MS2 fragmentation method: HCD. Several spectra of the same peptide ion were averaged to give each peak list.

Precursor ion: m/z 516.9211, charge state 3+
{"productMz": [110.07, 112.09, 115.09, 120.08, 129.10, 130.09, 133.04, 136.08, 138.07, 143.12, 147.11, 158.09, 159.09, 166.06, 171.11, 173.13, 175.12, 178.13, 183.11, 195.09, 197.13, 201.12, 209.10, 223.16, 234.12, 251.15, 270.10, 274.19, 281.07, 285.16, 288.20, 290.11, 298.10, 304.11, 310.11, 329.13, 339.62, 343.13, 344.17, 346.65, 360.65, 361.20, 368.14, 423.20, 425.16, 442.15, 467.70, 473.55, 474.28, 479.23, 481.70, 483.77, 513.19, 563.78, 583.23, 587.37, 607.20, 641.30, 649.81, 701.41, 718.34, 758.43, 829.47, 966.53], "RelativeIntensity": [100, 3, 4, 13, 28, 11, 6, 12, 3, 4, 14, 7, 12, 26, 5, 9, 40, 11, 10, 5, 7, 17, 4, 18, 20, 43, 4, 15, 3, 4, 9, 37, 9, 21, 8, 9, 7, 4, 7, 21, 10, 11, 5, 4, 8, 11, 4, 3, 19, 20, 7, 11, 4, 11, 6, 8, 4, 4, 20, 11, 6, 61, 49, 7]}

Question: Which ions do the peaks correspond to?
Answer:
ion	m/z
y1 +R	175.12
y2 +W	361.20
y3 +L	474.28
y4 +I	587.37
y5 +N	701.41
y6 +G	758.43
y7 +A	829.47
y8 +H	966.53
y8(2+)	483.77
y9(2+) +C(cam)	563.78
y11(2+) +GD	649.81
y12(2+) +H	718.34
y12(3+)	479.23
b2 +LH	251.15
b4 +GD	423.20
b5 +C(cam)	583.23
b6(2+) +H	360.65
b9(2+) +AGN	481.70
y1-17	158.09
y2-17	344.17
y11-17(2+)	641.30
a2	223.16
internal-HG	195.09
internal-HA	209.10
internal-C(cam)H-28	270.10
internal-GNI	285.16
internal-C(cam)H	298.10
internal-HGD	310.11
imm. H	110.07
imm. R-17	112.09
imm. C(cam)	133.04
imm. W	159.09

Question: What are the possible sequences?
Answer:
  LHGDC(cam)HAGNILWR (very high)